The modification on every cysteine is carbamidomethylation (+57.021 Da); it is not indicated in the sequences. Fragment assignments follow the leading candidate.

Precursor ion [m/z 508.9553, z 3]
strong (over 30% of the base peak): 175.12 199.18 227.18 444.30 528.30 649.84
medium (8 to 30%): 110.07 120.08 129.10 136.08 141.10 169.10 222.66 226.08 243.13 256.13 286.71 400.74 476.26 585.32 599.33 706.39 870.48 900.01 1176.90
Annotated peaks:
175.12 y1 +R
444.30 y3 +IR
222.66 y3 2+
400.74 y7 2+
528.30 y10 2+ +PAS
585.32 y11 2+ +N
649.84 y12 2+ +E
706.39 y13 2+ +L
227.18 b2 +LL
599.33 y5-NH3
870.48 y8-NH3
199.18 a2
141.10 int. PA-CO
169.10 int. PA
243.13 int. LE
256.13 int. PAS
Likeliest peptide: LLENPASALGDIRR
How sure: 99%
Modified residues: none | Calculated mass: 1523.8420 Da | Precursor mass error: +1.4 ppm | Intensity explained: 76% | Backbone bonds with an ion: 7 of 13 | From protein: Cartilage intermediate layer protein 2 (Cilp2, D3ZE05) | Location: 1149-1162 | Measured neutral mass: 1523.844 Da | Order not shown by the fragments: P5-S7, A8-D11, I12-R13

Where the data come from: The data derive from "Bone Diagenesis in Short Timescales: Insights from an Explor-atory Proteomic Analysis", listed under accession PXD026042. Biological source: Rattus rattus. Sample details: material: limb bone; extract: acid-insoluble guanidine hydrochloride extract. The proteins underwent trypsin digestion. For these measurements the instrument was Q Exactive HF.